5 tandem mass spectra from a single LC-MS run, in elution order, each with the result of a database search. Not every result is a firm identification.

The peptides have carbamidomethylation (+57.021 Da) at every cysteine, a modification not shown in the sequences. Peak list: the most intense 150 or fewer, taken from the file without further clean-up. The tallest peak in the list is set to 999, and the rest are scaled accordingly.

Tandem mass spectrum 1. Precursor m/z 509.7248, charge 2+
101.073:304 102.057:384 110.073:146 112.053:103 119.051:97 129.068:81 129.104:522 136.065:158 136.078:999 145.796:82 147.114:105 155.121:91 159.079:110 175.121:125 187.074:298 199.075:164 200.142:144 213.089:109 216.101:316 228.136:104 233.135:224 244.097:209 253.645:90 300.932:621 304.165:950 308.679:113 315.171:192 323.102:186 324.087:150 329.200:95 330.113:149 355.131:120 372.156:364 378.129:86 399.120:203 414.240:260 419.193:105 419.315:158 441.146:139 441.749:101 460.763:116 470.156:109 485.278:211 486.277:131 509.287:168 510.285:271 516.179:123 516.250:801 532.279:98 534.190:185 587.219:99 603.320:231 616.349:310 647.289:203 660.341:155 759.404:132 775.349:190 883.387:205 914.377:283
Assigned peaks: imm. Q 101.073, imm. E 102.057, y1 175.121, a2 216.101, b2 244.097, y2 304.165, b3-NH3 355.131, b3 372.156, y3 419.193, y4 516.250, y5 647.289, y6 775.349
Hits:
1. NEQMPN(deam)ER (99%)

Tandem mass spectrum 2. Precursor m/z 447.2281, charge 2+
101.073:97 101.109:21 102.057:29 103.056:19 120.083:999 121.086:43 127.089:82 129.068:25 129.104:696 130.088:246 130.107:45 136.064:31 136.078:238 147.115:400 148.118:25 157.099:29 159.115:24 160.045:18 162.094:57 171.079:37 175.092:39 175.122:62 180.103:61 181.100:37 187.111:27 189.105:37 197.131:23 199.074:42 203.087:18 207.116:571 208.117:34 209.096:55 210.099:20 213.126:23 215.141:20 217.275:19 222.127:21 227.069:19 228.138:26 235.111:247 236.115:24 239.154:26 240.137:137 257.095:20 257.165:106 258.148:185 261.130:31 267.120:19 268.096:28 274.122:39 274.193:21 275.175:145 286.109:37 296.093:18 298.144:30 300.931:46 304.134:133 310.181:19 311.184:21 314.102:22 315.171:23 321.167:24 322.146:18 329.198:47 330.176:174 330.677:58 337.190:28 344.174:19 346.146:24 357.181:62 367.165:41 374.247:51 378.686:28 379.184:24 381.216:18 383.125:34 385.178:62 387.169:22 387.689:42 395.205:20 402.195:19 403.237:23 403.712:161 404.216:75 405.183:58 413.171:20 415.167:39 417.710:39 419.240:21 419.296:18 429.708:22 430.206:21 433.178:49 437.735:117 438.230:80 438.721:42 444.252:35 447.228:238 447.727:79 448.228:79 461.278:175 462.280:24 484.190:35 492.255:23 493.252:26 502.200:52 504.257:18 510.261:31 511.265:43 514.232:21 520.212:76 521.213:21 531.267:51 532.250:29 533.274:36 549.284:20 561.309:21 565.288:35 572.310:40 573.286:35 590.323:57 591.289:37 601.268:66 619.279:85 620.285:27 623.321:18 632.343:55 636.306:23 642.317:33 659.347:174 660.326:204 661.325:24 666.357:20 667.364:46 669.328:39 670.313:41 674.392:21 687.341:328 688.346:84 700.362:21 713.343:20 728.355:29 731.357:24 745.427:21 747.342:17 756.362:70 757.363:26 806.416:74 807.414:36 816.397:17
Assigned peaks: imm. Q 101.073, imm. K 101.109, imm. E 102.057, imm. F 120.083, imm. F iso1 121.086, y1-H2O 129.104, y1-NH3 130.088, y1-H2O iso1 130.107, y1 147.115, y1 iso1 148.118, int. SV-CO 159.115, int. S(-h2o)E-CO 171.079, int. SV 187.111, int. S(-h2o)E 199.074, a2 207.116, a2 iso1 208.117, int. VQ 228.138, b2 235.111, b2 iso1 236.115, y2-H2O 257.165, y2-NH3 258.148, int. S(-h2o)ES-H2O 268.096, y2 275.175, int. S(-h2o)ES 286.109, b3 304.134, int. SVQ 315.171, y6-H2O^2+ 321.167, y6^2+ 330.176, y6^2+ iso1 330.677, int. FS(-h2o)E 346.146, y3 374.247, int. S(-h2o)ESV 385.178, y7^2+ 403.712, y7^2+ iso1 404.216, a4 405.183, b4-H2O 415.167, b4 433.178, y4-NH3 444.252, prec^2+ 447.228, prec^2+ iso1 447.727, prec^2+ iso2 448.228, y4 461.278, y4 iso1 462.280, b5-H2O 502.200, b5 520.212, b5 iso1 521.213, y5-H2O 572.310, y5 590.323, a6 591.289, b6-H2O 601.268, b6 619.279, b6 iso1 620.285, y6-NH3 642.317, y6 659.347, b7 747.342, y7 806.416, y7 iso1 807.414
Hits:
1. SFS(-h2o)ESVQK (85%)

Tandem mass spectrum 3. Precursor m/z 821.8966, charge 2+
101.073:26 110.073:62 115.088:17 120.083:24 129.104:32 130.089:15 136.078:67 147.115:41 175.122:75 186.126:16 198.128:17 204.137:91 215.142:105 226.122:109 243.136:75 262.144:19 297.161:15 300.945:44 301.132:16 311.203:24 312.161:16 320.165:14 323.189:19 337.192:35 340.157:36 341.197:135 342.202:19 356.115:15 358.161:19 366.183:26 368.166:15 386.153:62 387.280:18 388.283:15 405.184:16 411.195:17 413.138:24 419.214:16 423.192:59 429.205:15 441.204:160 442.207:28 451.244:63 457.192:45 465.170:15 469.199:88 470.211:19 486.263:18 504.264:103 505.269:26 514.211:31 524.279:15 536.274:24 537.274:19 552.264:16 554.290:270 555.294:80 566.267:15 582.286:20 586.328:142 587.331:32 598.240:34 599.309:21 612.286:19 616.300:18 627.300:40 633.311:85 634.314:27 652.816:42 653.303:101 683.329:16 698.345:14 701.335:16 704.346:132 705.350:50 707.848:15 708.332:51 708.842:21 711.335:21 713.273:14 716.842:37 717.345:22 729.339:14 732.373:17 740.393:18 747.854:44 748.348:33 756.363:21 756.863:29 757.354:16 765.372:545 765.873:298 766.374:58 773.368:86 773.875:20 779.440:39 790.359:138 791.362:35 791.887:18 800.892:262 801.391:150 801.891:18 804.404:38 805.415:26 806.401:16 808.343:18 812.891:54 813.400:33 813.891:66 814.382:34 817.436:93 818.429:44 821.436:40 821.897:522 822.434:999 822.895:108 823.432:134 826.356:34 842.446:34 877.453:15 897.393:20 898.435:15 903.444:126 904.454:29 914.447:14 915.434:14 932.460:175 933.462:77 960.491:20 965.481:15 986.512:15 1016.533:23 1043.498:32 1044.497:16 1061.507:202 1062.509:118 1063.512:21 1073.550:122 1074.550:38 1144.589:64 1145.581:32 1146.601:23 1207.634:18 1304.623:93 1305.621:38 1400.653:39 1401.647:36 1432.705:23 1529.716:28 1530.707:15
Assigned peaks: imm. H 110.073, y1-H2O 129.104, y1-NH3 130.089, imm. Y 136.078, y1 147.115, y2-H2O 186.126, y2 204.137, a2 215.142, b2 243.136, a3 312.161, y3-H2O 323.189, b3 340.157, y3 341.197, y3 iso1 342.202, int. ED(-h2o)E 356.115, int. EDLA 429.205, a4 441.204, a4 iso1 442.207, b4 469.199, y4 504.264, y4 iso1 505.269, a5 554.290, a5 iso1 555.294, b5 582.286, y5 633.311, y5 iso1 634.314, y6 704.346, y6 iso1 705.350, b6 711.335, b7-H2O 808.343, prec-H2O^2+ 812.891, y7 817.436, prec^2+ 821.897, b7 826.356, y8-H2O 914.447, y8-NH3 915.434, y8 932.460, y8 iso1 933.462, y9-H2O 1043.498, y9-H2O iso1 1044.497, y9 1061.507, y9 iso1 1062.509, y9 iso2 1063.512, y12 1400.653, y12 iso1 1401.647
Hits:
1. IED(-h2o)ELEDLAEYHGK (65%)
2. IEDE(-h2o)LEDLAEYHGK (25%)

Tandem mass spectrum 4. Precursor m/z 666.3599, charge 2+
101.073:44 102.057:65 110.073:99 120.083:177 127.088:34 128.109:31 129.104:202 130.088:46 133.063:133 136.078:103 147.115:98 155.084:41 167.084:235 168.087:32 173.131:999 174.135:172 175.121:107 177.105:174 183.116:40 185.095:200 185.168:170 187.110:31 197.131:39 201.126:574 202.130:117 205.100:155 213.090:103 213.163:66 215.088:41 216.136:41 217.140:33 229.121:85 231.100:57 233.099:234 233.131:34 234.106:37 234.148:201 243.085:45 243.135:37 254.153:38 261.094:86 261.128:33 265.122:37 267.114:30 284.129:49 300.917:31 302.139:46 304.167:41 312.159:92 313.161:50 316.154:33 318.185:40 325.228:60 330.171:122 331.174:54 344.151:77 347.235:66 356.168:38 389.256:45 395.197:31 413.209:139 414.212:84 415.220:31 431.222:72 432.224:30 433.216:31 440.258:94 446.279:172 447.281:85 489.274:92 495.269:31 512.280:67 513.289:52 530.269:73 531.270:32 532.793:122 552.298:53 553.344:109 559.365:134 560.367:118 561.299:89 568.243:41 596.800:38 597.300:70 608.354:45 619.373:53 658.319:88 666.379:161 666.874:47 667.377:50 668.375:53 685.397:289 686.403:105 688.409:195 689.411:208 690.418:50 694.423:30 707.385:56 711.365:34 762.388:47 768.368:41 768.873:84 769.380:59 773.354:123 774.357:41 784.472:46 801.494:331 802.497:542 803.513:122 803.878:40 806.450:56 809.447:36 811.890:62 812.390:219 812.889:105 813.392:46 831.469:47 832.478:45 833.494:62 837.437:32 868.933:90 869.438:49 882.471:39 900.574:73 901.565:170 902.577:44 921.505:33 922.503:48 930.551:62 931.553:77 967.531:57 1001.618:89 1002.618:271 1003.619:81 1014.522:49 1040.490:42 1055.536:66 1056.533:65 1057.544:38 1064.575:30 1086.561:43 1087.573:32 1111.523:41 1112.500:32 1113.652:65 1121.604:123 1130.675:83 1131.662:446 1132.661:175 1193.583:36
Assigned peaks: imm. F 120.083, y1 133.063, a2 177.105, b2 205.100, y2-NH3 229.121, b3 318.185, y3-NH3 344.151, b4 433.216, y4 489.274, y6-NH3 668.375, y6 685.397, y6 iso1 686.403, y7 784.472, y8-NH3 882.471, y9 1014.522, b10 1086.561, b10 iso1 1087.573
Hits:
1. GFLDDVPVKDIN (85%)

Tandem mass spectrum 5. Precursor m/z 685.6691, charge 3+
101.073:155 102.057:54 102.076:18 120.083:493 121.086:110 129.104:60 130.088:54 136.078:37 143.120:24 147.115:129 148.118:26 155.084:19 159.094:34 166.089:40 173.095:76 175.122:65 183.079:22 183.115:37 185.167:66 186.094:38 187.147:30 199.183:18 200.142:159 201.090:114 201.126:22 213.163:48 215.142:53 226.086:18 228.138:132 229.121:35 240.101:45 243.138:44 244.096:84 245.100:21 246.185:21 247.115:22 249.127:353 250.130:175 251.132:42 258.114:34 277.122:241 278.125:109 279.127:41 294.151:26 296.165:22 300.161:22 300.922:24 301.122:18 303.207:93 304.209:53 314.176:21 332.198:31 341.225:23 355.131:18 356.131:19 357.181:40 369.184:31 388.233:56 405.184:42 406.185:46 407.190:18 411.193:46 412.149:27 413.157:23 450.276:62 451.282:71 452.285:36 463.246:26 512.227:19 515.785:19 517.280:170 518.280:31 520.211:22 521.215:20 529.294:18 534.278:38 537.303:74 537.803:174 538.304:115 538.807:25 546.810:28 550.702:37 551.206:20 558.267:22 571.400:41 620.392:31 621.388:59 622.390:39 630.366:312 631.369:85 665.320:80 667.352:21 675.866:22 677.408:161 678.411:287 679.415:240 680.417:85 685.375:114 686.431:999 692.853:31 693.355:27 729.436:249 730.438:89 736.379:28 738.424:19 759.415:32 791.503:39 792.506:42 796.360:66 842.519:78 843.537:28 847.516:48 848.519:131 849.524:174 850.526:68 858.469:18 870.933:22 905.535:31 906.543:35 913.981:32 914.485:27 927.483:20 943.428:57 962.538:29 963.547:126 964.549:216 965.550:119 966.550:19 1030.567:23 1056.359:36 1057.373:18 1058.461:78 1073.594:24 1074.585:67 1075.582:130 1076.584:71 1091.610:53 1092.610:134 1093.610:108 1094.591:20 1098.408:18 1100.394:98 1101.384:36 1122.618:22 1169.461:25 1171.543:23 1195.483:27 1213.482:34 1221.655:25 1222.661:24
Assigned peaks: imm. E 102.057, a2 173.095, y1 175.122, b2-H2O 183.079, b2 201.090, b3-H2O 296.165, b3 314.176, y3 388.233, y4 517.280, y4 iso1 518.280, y5 630.366, y5 iso1 631.369, y6 729.436, y6 iso1 730.438, y7 842.519, y9 1094.591, b10 1100.394, b11 1213.482
Hits:
1. AEIETMNDGDILVLENVR with an aluminium ion in place of three protons (+23.958 Da); the site is not settled (40%)

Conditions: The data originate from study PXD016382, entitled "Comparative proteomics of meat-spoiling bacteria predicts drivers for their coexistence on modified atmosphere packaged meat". Protease: trypsin. Recorded with HCD fragmentation (instrument: Q Exactive HF-X).